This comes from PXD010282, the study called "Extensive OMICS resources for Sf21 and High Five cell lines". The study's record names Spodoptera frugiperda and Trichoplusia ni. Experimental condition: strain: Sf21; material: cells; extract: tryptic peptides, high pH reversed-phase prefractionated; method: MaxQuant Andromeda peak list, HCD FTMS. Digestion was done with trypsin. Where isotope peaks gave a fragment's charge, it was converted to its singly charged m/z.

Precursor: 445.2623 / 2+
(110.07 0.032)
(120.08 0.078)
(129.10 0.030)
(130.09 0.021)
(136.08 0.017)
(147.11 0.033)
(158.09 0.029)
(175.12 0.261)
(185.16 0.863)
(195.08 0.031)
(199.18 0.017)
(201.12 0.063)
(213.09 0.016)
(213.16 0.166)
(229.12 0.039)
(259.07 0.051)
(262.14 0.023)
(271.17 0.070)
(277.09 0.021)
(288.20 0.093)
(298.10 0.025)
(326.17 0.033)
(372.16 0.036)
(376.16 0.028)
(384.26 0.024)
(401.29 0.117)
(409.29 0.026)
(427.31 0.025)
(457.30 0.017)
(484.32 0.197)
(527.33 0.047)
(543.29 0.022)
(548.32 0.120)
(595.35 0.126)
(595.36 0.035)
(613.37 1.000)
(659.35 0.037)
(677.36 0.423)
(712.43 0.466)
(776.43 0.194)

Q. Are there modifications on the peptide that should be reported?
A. Yes. Modification entry: oxidation on M4.

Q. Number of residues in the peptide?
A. 7 residues.

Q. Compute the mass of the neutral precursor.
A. With 1.00728 as the proton mass, (m/z − 1.00728) × 2 = 888.510 Da.

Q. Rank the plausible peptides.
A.
  IVEM(+15.99)LIR (high, 99%)

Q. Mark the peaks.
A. y1-NH3 158.09, y1 175.12, a2 185.16, int(VE-CO) 201.12, b2 213.16, int(VE) 229.12, int(EM(+15.99)-H2O) 259.07, y2-NH3 271.17, int(EM(+15.99)) 277.09, y2 288.20, y3-NH3 384.26, y3 401.29, y4-CH4SO 484.32, y4 548.32, y5-CH4SO 613.37, y5-H2O 659.35, y5 677.36, y6-CH4SO 712.43, y6 776.43

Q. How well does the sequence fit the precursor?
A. The calculated m/z comes out at 445.2624, for an error of -0.3 ppm.

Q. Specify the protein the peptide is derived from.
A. Integrin-linked protein kinase (LOC118272713, A0A2H1V9X2, Spodoptera frugiperda), residues 49 to 55 (other genes whose proteins hold it: 1).